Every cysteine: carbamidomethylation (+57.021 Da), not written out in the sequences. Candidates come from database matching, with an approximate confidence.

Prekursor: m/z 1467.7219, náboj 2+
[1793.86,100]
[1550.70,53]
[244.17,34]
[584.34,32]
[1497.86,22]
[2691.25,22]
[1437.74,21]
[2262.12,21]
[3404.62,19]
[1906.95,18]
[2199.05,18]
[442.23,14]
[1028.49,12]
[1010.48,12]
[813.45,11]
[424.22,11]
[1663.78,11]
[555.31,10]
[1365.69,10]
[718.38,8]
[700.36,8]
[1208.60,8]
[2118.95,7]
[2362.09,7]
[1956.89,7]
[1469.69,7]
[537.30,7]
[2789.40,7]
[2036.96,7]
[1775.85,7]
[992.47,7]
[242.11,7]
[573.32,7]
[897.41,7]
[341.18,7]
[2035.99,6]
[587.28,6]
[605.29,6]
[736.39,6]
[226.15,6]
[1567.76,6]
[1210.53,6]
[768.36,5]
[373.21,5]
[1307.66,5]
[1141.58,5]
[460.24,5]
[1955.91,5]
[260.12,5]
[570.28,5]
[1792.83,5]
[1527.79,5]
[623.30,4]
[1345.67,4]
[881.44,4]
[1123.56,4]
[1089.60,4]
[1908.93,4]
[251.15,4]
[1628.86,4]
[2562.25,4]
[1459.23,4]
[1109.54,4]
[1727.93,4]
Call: STAISLYYELPESDFEYITQPKDPK - 99%
Modifications: none
Chemical formula: C135H200N28O45
Calculated mass: 2933.4222 Da
Error: +2.4 ppm
Matched intensity: 55%
Organism: Nematostella vectensis
Precursor neutral mass: 2933.429 Da
Stretches of unproven order: S1-A3, P11-E12, S13-D14, F15-E16, Y17-I18, T19-Q20, P21-D23, P24-K25
Ion assignments: y2-H2O 226.15, b3-H2O 242.11, y2 244.17, b3 260.12, y3-H2O 341.18, b4 373.21, b5-H2O 442.23, b5 460.24, b6-H2O 555.31, b6 573.32, y5 584.34, b7-H2O 718.38, b7 736.39, y7 813.45, b8-H2O 881.44, b9-H2O 1010.48, b9 1028.49, y9 1089.60, b10-H2O 1123.56, b10 1141.58, y11 1365.69, y13 1567.76, y15-H2O 1775.85, y15 1793.86, y16 1906.95, y17 2035.99, y18 2199.05, y21 2562.25, b23 2691.25

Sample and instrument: The sample was obtained from Nematostella vectensis. Protein digestion was performed with trypsin. For these measurements the instrument was Q Exactive. These are deconvoluted peaks, so an ion of higher charge, the precursor included, can appear at its 1+ m/z.